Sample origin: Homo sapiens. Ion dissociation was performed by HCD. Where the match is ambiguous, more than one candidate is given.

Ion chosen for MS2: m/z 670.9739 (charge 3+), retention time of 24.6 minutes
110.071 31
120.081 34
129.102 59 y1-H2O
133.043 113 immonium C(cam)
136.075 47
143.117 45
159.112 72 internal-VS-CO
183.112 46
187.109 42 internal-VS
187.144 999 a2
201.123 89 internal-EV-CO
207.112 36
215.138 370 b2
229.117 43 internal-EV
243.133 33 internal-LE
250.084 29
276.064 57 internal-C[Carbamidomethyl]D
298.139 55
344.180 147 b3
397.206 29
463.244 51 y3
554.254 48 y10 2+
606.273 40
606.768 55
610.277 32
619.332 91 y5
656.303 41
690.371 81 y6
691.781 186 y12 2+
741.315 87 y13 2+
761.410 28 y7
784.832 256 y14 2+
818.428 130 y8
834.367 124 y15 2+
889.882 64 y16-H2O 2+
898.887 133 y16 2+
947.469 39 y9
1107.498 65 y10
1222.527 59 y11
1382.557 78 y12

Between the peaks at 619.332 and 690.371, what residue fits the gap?
Delta = 71.039; match: alanine (A) (residue mass 71.037).

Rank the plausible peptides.
TLEVSVC[Carbamidomethyl]DC[Carbamidomethyl]EGAAGVC[Carbamidomethyl]RK, 0.99

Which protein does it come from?
Cadherin-1 (CDH1, P12830), residues 680 to 697.